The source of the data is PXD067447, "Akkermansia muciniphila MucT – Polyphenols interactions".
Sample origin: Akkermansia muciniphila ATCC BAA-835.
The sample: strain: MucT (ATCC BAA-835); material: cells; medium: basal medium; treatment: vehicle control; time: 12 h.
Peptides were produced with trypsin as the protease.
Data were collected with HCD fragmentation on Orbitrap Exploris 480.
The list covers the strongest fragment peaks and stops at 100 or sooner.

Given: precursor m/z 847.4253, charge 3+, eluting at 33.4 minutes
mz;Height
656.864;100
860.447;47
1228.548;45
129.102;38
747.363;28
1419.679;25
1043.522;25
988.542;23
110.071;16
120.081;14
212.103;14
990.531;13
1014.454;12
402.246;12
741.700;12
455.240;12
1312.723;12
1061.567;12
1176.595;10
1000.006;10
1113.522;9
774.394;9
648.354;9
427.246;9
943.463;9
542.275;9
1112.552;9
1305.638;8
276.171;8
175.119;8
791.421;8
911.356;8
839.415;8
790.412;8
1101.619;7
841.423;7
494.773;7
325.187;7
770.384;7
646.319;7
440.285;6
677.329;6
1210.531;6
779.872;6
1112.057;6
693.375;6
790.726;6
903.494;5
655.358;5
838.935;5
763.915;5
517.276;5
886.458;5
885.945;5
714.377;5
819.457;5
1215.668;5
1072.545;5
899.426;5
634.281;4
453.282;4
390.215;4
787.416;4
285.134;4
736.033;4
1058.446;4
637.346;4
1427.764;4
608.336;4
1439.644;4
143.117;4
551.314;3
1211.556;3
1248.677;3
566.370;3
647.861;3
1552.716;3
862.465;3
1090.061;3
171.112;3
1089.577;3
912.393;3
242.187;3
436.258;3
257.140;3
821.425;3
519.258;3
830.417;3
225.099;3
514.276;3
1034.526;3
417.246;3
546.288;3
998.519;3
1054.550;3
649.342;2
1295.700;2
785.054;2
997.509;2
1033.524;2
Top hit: GLFHSLDEDVDPNLKLTEDLNR (prob. 0.99)
PTMs: none
Formula: C110H174N30O39
Calculated mass: 2539.2554 Da
Mass error: -0.5 ppm
Backbone bonds with an ion: 19 of 21
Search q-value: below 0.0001
Neutral mass: 2539.254 Da
Residues the ladder does not order: G1-L2, L20-N21
Assigned peaks: 110.071 = H immonium, 120.081 = F immonium, 143.117 = a(2), 171.112 = b(2), 175.119 = y(1), 212.103 = internal PN, 225.099 = internal HS, 242.187 = internal LK, 257.140 = internal FH-CO, 285.134 = internal FH, 325.187 = internal PNL, 402.246 = y(3), 427.246 = a(4), 453.282 = internal PNLK, 455.240 = b(4), 494.773 = y(8)++, 514.276 = a(5), 517.276 = y(4), 542.275 = b(5), 551.314 = y(9)++, 566.370 = internal PNLKL, 608.336 = y(10)++, 637.346 = b(6)-H2O, 646.319 = y(5), 647.861 = y(11)-H2O++, 648.354 = y(11)-NH3++, 655.358 = b(6), 656.864 = y(11)++, 714.377 = y(12)++, 741.700 = y(19)+++, 747.363 = y(6), 763.915 = y(13)++, 770.384 = b(7), 790.726 = y(20)+++, 821.425 = y(14)++, 841.423 = precursor-H2O+++, 860.447 = y(7), 885.945 = y(15)++, 899.426 = b(8), 943.463 = y(16)++, 988.542 = y(8), 1000.006 = y(17)++, 1014.454 = b(9), 1043.522 = y(18)++, 1101.619 = y(9), 1112.057 = y(19)++, 1112.552 = y(19)++ isotope, 1113.522 = b(10), 1210.531 = b(11)-H2O, 1215.668 = y(10), 1228.548 = b(11), 1295.700 = y(11)-NH3, 1312.723 = y(11), 1427.764 = y(12), 1439.644 = b(13), 1552.716 = b(14)
Looks chimeric with: FKNEDASLLMELER, charge 2, m/z 847.93; its peaks: 276.171 = b(2), 390.215 = b(3), 417.246 = y(3), 519.258 = b(4), 546.288 = y(4), 634.281 = b(5), 677.329 = y(5), 790.412 = y(6), 903.494 = y(7), 990.531 = y(8), 1061.567 = y(9), 1176.595 = y(10), 1305.638 = y(11), 1419.679 = y(12)